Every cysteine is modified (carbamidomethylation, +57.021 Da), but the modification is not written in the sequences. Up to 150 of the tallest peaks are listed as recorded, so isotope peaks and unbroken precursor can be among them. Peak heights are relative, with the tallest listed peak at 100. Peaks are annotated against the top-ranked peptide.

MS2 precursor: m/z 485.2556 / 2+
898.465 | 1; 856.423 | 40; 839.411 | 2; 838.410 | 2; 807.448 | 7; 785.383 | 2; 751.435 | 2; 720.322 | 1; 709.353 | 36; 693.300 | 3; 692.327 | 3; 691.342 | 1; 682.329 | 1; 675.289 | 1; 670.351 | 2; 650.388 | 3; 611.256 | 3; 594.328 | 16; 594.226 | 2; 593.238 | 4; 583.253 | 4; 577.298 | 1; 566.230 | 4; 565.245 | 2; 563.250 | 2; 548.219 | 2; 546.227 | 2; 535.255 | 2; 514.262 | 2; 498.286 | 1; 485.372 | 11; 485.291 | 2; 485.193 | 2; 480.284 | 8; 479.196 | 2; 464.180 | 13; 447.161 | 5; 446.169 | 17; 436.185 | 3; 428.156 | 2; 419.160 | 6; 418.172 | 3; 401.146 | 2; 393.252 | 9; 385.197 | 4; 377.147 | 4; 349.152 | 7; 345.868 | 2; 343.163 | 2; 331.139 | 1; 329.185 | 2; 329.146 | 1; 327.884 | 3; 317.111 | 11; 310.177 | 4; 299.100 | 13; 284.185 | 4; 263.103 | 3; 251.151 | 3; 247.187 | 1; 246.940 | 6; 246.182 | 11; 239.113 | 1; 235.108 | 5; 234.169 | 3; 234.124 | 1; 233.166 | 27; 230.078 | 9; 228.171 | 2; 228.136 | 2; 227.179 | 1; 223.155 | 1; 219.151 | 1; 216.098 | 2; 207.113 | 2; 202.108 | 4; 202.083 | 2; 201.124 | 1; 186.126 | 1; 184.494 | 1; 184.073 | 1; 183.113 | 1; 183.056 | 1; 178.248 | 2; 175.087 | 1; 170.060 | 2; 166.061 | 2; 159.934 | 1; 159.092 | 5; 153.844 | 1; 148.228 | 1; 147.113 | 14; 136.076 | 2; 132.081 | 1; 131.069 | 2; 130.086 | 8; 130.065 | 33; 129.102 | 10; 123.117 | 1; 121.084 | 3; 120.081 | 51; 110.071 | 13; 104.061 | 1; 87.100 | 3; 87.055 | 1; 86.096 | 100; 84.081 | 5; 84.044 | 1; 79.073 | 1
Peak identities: none
Proposed sequence: unassigned
Precursor neutral mass: 968.497 Da

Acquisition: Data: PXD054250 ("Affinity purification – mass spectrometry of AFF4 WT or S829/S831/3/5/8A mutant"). The sample material stems from Homo sapiens. Conditions of this sample: strain: HEK293T; material: cells; treatment: insulin; dose: 100 nM; time: 30 min; extract: anti-FLAG immunoprecipitation. Protease: trypsin. The measurements were made on Orbitrap Fusion Lumos. Processing: isotope clusters collapsed and converted to charge 1; other peaks left as measured.